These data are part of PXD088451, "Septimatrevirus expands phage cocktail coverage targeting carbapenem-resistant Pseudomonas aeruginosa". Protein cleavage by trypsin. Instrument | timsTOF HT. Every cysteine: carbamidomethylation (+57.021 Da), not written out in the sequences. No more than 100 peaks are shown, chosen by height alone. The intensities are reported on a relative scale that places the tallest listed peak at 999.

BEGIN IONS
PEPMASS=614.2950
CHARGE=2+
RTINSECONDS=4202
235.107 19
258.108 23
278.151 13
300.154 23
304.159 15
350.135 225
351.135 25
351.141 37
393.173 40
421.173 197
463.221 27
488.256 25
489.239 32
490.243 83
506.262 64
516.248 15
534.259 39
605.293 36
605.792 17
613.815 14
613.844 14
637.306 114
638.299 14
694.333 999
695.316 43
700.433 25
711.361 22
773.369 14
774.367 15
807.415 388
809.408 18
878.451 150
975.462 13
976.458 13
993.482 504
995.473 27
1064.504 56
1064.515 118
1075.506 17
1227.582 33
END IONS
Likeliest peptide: YADAIGFWER
Assignment confidence: almost certain
Mass error: +2.8 ppm | Cleavages seen: 8 of 9 | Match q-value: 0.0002 | Observed mass: 1226.575 Da
Interpreted peaks: b(2) = 235.11, internal ADA = 258.11, internal DAI = 300.15, y(2) = 304.16, b(3) = 350.14, b(3) 13C = 351.14, b(3) 13C = 351.14, b(4) = 421.17, y(3) = 490.24, a(5) = 506.26, b(5)-H2O = 516.25, b(5) = 534.26, parent-H2O^2 = 605.29, parent-H2O^2 13C = 605.79, y(4) = 637.31, y(5) = 694.33, y(6) = 807.42, y(7) = 878.45, y(8)-H2O = 975.46, y(8)-NH3 = 976.46, y(8) = 993.48, y(9) = 1064.52, parent = 1227.58